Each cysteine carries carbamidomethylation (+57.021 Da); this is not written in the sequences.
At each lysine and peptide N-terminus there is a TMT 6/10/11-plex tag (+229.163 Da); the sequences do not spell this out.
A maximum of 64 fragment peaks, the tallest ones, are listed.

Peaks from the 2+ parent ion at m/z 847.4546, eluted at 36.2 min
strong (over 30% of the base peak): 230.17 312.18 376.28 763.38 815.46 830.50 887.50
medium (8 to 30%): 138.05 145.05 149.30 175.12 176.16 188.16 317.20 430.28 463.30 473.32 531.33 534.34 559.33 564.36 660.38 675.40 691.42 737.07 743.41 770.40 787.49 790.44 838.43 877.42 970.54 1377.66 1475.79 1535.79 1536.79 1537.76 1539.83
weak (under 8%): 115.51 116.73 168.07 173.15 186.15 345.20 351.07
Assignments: cleaved tag 230.17, parent-CH4SO++ 815.46, y6 887.50, y1 376.28, b1 317.20, b3 559.33, b4 660.38, b5-CH4SO 743.41, y2 463.30, y5 790.44, y3 564.36, b2 430.28, a3 531.33, y7-CH4SO 970.54
Assignment: SLETM(ox)PPETSK
Confidence in the match: 0.99
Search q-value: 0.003
Protein match: Protein SON (Son, Q9QX47)
Protein positions: 274-284
Protein's organism: Mus musculus
Observed mass: 1692.895 Da
Order not shown by the fragments: P7-E8

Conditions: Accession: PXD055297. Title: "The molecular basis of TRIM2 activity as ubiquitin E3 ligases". Species in the dataset: Homo sapiens and Mus musculus. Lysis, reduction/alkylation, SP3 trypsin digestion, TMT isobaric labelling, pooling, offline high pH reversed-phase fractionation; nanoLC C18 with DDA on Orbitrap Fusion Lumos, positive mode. Sample conditions: method: TMT isobaric labelling, high pH reversed-phase fractionation, nanoLC-MS/MS DDA; fraction: fraction 10. Digestion was done with trypsin. Fragmentation = HCD.